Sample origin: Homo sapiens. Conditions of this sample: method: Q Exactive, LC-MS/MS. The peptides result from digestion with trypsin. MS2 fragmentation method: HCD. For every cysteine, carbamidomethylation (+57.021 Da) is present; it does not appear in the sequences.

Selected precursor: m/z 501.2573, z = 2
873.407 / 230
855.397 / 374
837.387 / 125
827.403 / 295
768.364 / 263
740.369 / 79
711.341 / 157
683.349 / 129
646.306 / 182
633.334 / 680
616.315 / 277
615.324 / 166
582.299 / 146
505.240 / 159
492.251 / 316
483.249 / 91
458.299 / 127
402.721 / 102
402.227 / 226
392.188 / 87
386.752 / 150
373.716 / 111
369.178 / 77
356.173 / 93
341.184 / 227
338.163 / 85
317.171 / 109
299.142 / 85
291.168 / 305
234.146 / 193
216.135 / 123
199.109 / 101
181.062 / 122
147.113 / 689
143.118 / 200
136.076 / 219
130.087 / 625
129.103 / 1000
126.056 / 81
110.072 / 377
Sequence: [Gln->pyro-Glu]-QSGLGREGSK (0.99)
Modified residues: cyclisation to pyroglutamate on the N-terminus; Monoisotopic mass: 1000.4938 Da; Error: +6.3 ppm; Cleavages seen: 7 of 9; Protein match: Succinate-semialdehyde dehydrogenase, mitochondrial (ALDH5A1, P51649); Taxon: Homo sapiens; Measured neutral mass: 1000.500 Da
Annotation:
873.407 / 230 [?]
855.397 / 374 [b9]
837.387 / 125 [b9-18]
827.403 / 295 [a9]
768.364 / 263 [b8]
740.369 / 79 [a8]
711.341 / 157 [b7]
683.349 / 129 [a7]
646.306 / 182 [?]
633.334 / 680 [y6]
616.315 / 277 [y6-17]
615.324 / 166 [y6-18]
582.299 / 146 [b6]
505.240 / 159 [?]
492.251 / 316 [precursor-18(2+)]
483.249 / 91 [?]
458.299 / 127 [?]
402.721 / 102 [?]
402.227 / 226 [y8(2+)]
392.188 / 87 [?]
386.752 / 150 [?]
373.716 / 111 [y7(2+)]
369.178 / 77 [b4]
356.173 / 93 [b7(2+)]
341.184 / 227 [a4]
338.163 / 85 [?]
317.171 / 109 [y6(2+)]
299.142 / 85 [?]
291.168 / 305 [y3]
234.146 / 193 [y2]
216.135 / 123 [y2-18]
199.109 / 101 [?]
181.062 / 122 [b2-18]
147.113 / 689 [y1]
143.118 / 200 [?]
136.076 / 219 [?]
130.087 / 625 [y1-17]
129.103 / 1000 [y1-18]
126.056 / 81 [?]
110.072 / 377 [?]